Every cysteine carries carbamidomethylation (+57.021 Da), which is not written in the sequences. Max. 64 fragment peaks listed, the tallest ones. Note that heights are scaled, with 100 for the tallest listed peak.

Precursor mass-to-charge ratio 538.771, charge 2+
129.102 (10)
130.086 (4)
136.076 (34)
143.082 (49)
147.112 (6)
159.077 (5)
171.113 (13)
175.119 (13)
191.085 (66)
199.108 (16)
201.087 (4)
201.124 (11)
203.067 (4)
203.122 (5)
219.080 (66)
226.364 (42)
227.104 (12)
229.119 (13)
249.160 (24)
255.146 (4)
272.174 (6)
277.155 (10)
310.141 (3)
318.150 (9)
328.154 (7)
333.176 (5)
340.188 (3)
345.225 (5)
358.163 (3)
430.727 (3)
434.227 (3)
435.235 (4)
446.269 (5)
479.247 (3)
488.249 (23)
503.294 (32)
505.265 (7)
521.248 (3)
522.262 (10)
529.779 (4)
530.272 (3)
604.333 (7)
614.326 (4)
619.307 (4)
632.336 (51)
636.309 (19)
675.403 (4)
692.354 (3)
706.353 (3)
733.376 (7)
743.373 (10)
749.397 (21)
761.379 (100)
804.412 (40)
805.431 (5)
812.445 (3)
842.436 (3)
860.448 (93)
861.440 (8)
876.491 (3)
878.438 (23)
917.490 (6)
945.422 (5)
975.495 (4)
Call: TPELNSYPR (0.99)
Share of listed intensity explained: 21%; Backbone bonds with an ion: 8 of 8; Protein: Kinase suppressor of Ras 1 (KSR1, Q8IVT5); Protein positions: 100-108; Protein's organism: Homo sapiens; Measured neutral mass: 1075.527 Da; Residues the ladder does not order: none
Annotation: 136.076 [imm Y], 171.113 [a2], 175.119 [y1], 199.108 [b2], 255.146 [y2-NH3], 272.174 [y2], 310.141 [b3-H2O], 328.154 [b3], 340.188 [int(PEL)], 435.235 [y3], 479.247 [y8-H2O(2+)], 488.249 [y8(2+)], 522.262 [y4], 636.309 [y5], 749.397 [y6], 878.438 [y7], 975.495 [y8]
Further peaks fit a co-eluting peptide: SMVEEGTGLR/2 at m/z 539.76, with 219.080 [b2], 318.150 [b3], 345.225 [y3], 503.294 [y5], 632.336 [y6], 761.379 [y7], 860.448 [y8]

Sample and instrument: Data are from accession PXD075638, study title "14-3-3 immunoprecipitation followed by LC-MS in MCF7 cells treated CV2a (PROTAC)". Species sampled: Homo sapiens. The study tests whether a molecular glue-based PROTAC (CV2a), linking a 14-3-3/ERα stabilizer to a VHL ligand, stabilizes the 14-3-3/ERα complex in cells. MCF7 cells were treated with vehicle (DMSO) or 10 µM CV2a for 6 or 24 h, and endogenous 14-3-3 was immunoprecipitated and its interactors were profiled by label-free LC-MS/MS. Sample conditions: strain: MCF7; material: cells; extract: pan-14-3-3 immunoprecipitation. Digest: trypsin. Acquisition details: instrument Orbitrap Exploris 480, fragmentation HCD.